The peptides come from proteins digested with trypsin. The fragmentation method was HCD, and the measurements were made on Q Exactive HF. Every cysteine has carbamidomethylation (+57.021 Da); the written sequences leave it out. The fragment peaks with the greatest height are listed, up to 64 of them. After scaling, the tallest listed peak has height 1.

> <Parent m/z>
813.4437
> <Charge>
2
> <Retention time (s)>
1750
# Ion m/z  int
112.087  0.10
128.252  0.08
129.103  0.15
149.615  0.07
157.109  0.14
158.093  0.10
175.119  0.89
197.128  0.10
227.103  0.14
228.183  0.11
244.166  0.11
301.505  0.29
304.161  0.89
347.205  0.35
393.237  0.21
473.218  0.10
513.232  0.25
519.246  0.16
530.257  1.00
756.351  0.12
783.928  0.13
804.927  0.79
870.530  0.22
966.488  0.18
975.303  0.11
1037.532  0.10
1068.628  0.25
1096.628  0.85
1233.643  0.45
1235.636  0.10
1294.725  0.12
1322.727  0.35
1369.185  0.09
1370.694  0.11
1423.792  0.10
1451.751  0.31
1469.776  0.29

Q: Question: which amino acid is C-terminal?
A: Arginine, R.

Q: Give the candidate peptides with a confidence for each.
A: RVHPVAPLPEPEER (confidence 99%)

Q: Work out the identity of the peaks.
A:
- 530.257: y4+
- 175.119: y1+
- 304.161: y2+
- 1096.628: b10+
- 804.927: precursor-NH3++
- 1233.643: y11+
- 1322.727: b12+
- 1451.751: b13+
- 1469.776: y13+
- 513.232: y4-NH3+
- 1068.628: a10+
- 870.530: b8+
- 393.237: b3+
- 966.488: y8+
- 157.109: y1-H2O+
- 227.103: int(PE)
- 1294.725: a12+
- 756.351: y6+
- 228.183: a2+
- 1370.694: y12+
- 197.128: int(PV)
- 112.087: imm R-NH3
- 158.093: y1-NH3+
- 1037.532: y9+

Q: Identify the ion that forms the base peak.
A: Ion: y4+. m/z: 530.257. Corresponds to the last 4 residues (PEER), charge 1+.

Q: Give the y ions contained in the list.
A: y1, y2, y4, y6, y8, y9, y11, y12 and y13.

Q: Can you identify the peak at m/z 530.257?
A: That's y4+ at m/z 530.257, in other words the last 4 residues (PEER), charge 1+.